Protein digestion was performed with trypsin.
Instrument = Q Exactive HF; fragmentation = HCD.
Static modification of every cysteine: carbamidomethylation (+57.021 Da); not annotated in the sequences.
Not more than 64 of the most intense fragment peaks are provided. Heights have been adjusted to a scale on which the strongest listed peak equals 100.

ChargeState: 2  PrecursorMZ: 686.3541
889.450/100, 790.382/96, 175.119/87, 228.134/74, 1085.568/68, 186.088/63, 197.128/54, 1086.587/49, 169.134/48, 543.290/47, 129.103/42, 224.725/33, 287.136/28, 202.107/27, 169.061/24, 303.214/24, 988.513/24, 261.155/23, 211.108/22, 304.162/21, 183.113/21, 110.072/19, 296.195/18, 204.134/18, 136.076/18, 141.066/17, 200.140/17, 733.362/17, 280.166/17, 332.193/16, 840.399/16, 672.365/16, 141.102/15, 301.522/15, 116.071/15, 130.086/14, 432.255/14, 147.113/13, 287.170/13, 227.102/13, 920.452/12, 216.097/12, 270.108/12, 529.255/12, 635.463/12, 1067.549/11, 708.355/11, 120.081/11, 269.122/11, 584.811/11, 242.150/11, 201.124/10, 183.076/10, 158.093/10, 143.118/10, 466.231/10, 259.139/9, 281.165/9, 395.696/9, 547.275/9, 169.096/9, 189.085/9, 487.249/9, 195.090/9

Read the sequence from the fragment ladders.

Converting the precursor at m/z 686.3541 (2+) to neutral mass gives 1370.694 Da.

The y series is read from the C-terminus and starts from water plus a proton (19.018):
y1 175.119: +156.101 = R
y2 303.214: +128.095 = K
y3 432.255: +129.041 = E
y4 547.275: +115.020 = D
y5 733.362: +186.087 = W
y6 790.382: +57.020 = G
y7 889.450: +99.068 = V
y8 988.513: +99.063 = V
y9 1085.568: +97.055 = P
Last y -> MH+ (whole peptide): 286.13 = a gap of unknown composition

With a proton (1.007) as the starting point, the b ladder from the N-terminus reads:
b2 186.088: +185.081 = possibly A + N, or G + Q (order not shown)
b3 287.136: +101.048 = T

Combined: <gap 185.081>TPVVGWDEKR. These steps give only the mass of each gap.

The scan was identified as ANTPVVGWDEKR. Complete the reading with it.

185.081 = AN (calculated 185.080)
The whole peptide comes to 1370.694 Da, against 1370.694 measured.

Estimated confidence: firm
Peak identities:
| m/z | ion |
|---|---|
| 889.450 | y7 |
| 790.382 | y6 |
| 175.119 | y1 |
| 1085.568 | y9 |
| 186.088 | b2 |
| 197.128 | int. PV |
| 169.134 | int. PV-CO |
| 543.290 | y9(2+) |
| 287.136 | b3 |
| 169.061 | b2-NH3 |
| 303.214 | y2 |
| 988.513 | y8 |
| 296.195 | int. PVV |
| 733.362 | y5 |
| 432.255 | y3 |
| 216.097 | int. NT |
| 270.108 | b3-NH3 |
| 1067.549 | y9-H2O |
| 269.122 | b3-H2O |
| 584.811 | y10-H2O(2+) |
| 158.093 | a2 |
| 466.231 | b5-NH3 |
| 259.139 | a3 |
| 395.696 | y6(2+) |
| 547.275 | y4 |